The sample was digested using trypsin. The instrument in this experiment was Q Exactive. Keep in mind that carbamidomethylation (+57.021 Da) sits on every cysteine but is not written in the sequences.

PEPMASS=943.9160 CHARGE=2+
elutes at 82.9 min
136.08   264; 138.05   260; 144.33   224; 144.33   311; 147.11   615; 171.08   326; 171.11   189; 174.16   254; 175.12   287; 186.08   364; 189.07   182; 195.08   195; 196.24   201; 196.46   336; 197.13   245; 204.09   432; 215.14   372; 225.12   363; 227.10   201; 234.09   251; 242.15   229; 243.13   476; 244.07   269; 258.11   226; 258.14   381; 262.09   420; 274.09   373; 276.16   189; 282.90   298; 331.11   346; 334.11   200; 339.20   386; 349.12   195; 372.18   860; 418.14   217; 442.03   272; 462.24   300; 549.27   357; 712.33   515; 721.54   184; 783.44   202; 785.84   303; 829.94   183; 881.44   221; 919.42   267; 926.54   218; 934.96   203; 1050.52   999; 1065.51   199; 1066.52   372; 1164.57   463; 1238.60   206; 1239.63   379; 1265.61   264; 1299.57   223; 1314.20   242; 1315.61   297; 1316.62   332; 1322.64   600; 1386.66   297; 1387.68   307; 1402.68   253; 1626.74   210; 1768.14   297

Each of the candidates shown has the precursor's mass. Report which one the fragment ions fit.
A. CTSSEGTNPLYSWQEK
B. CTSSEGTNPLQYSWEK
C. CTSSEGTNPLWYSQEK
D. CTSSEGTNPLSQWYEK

Option B, CTSSEGTNPLQYSWEK.

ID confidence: confident
Peak identities:
ion	m/z
imm. Y	136.08
y1	147.11
a2	234.09
b2-H2O	244.07
y2-H2O	258.14
b2	262.09
y2	276.16
b3-H2O	331.11
int(PLQ)	339.20
b3	349.12
b4-H2O	418.14
y3	462.24
y4	549.27
y5	712.33
y8	1050.52
y9	1164.57
y10	1265.61
y11	1322.64